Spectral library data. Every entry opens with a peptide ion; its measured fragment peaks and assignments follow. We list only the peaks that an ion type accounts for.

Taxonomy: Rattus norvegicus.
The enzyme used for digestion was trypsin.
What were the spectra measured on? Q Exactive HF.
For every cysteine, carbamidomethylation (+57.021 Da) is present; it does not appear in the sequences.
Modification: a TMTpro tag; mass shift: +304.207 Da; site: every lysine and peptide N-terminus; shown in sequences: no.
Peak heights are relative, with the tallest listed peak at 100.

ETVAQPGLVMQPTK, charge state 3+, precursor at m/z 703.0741
    155.082	24 (PG internal)
    171.113	2 (VA internal)
    200.103	7 (AQ internal)
    203.121	4 (VM-CO internal)
    226.119	2 (QP internal)
    231.116	1 (VM internal)
    260.106	3 (MQ internal)
    268.166	20 (PGL internal)
    283.140	1 (QPG internal)
    305.215	5 (whole tag)
    367.234	8 (PGLV internal)
    434.257	8 (b1)
    451.320	22 (y1)
    498.275	2 (PGLVM internal)
    517.294	3 (b2-H2O)
    534.357	2 (y2-H2O)
    535.305	15 (b2)
    552.368	17 (y2)
    606.378	5 (a3)
    616.363	6 (b3-H2O)
    626.334	2 (PGLVMQ internal)
    631.411	3 (y3-H2O)
    634.373	46 (b3)
    649.421	85 (y3)
    677.416	2 (a4)
    705.411	59 (b4)
    759.469	8 (y4-H2O)
    760.453	14 (y4-NH3)
    777.479	4 (y4)
    805.474	11 (a5)
    815.459	2 (b5-H2O)
    833.469	100 (b5)
    891.494	1 (y5-NH3)
    908.519	9 (y5)
    930.522	3 (b6)
    970.517	4 (b7-NH3)
    987.544	25 (b7)
    1007.589	2 (y6)
    1072.634	3 (a8)
    1083.604	2 (b8-NH3)
    1100.628	9 (b8)
    1199.698	2 (b9)
Confidence: very high, 99%

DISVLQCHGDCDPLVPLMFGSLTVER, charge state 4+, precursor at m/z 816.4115
    110.071	2 (imm(H))
    120.081	5 (imm(F))
    175.119	4 (y1)
    183.149	15 (PL-CO internal)
    211.144	13 (PL internal)
    342.184	4 (PLM internal)
    403.230	1 (y3)
    420.241	3 (b1)
    504.278	3 (y4)
    533.325	2 (b2)
    602.347	2 (b3-H2O)
    617.362	2 (y5)
    620.358	3 (b3)
    701.415	2 (b4-H2O)
    704.393	4 (y6)
    719.426	7 (b4)
    761.415	20 (y7)
    832.510	5 (b5)
    908.483	25 (y8)
    960.571	4 (b6)
    1039.524	24 (y9)
    1120.599	4 (b7)
    1152.608	7 (y10)
    1229.664	2 (a8)
    1231.645	2 (y11-H2O)
    1249.661	35 (y11)
    1257.658	4 (b8)
    1314.679	3 (b9)
    1348.730	2 (y12)
    1429.708	9 (b10)
    1561.741	3 (a11)
    1589.735	6 (b11)
    1686.750	7 (b12-H2O)
    1704.763	100 (b12)
    1773.822	2 (a13)
    1801.816	18 (b13)
    1886.906	21 (a14)
    1896.884	3 (b14-H2O)
    1914.900	43 (b14)
    1985.974	7 (a15)
    2013.969	16 (b15)
Confidence: very high, 99%

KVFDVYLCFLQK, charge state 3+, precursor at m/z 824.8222
    120.081	30 (imm(F))
    136.076	19 (imm(Y))
    305.215	22 (whole tag)
    451.320	100 (y1)
    562.353	20 (y2-NH3)
    579.380	45 (y2)
    692.464	29 (y3)
    737.516	12 (b1)
    839.530	22 (y4)
    938.545	9 (b10-H2O++)
    983.655	9 (b3)
    999.566	27 (y5)
    1098.682	98 (b4)
    1112.647	13 (y6)
    1197.751	58 (b5)
    1275.714	8 (y7)
    1332.818	21 (a6)
    1360.814	89 (b6)
    1473.901	54 (b7)
    1605.934	23 (a8)
    1633.928	34 (b8)
    1753.003	9 (a9)
    1780.999	12 (b9)
Confidence: very high, 99%

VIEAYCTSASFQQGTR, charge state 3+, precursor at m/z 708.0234
    120.081	5 (imm(F))
    136.076	63 (imm(Y))
    158.092	2 (y1-NH3)
    159.076	2 (SA internal)
    175.119	7 (y1)
    207.113	4 (AY-CO internal)
    234.090	2 (CT-CO internal)
    235.108	2 (AY internal)
    262.086	2 (CT internal)
    276.134	2 (FQ internal)
    305.215	3 (whole tag)
    333.188	7 (y3)
    376.288	5 (a1)
    404.283	19 (b1)
    444.220	3 (y4-NH3)
    461.247	9 (y4)
    517.367	17 (b2)
    572.278	3 (y5-NH3)
    589.305	11 (y5)
    618.414	3 (a3)
    646.410	61 (b3)
    689.452	5 (a4)
    699.436	3 (b4-H2O)
    717.447	100 (b4)
    736.374	20 (y6)
    806.379	2 (y7-NH3)
    823.406	48 (y7)
    852.515	9 (a5)
    877.422	2 (y8-NH3)
    880.510	45 (b5)
    894.443	29 (y8)
    963.459	5 (y9-H2O)
    981.475	36 (y9)
    1012.546	2 (a6)
    1040.543	5 (b6)
    1064.513	2 (y10-H2O)
    1065.503	2 (y10-NH3)
    1082.523	35 (y10)
    1210.608	2 (b8-H2O)
    1224.537	3 (y11-H2O)
    1242.553	15 (y11)
    1405.618	2 (y12)
Confidence: very high, 99%

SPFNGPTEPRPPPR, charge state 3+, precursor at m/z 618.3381
    175.119	28 (y1)
    305.215	30 (whole tag)
    392.247	30 (b1)
    466.277	46 (y4)
    636.369	15 (b3)
    702.408	51 (y6-NH3)
    719.431	100 (y6)
    807.432	14 (b5)
    848.470	72 (y7)
    1086.571	17 (y10-NH3)
    1200.613	20 (y11-NH3)
    1444.737	22 (y13-NH3)
    1461.761	68 (y13)
    1466.776	24 (b11-H2O)
Confidence: very high, 99%

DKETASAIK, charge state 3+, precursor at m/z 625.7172
    305.215	46 (whole tag)
    420.242	26 (b1)
    451.321	100 (y1)
    564.405	19 (y2)
    635.442	21 (y3)
    722.474	30 (y4)
    793.508	15 (y5)
    894.560	15 (y6)
    981.584	21 (b3)
    1082.635	18 (b4)
    1153.674	24 (b5)
    1240.704	31 (b6)
    1311.742	65 (b7)
    1424.827	41 (b8)
    1455.909	29 (y8)
Confidence: very high, 99%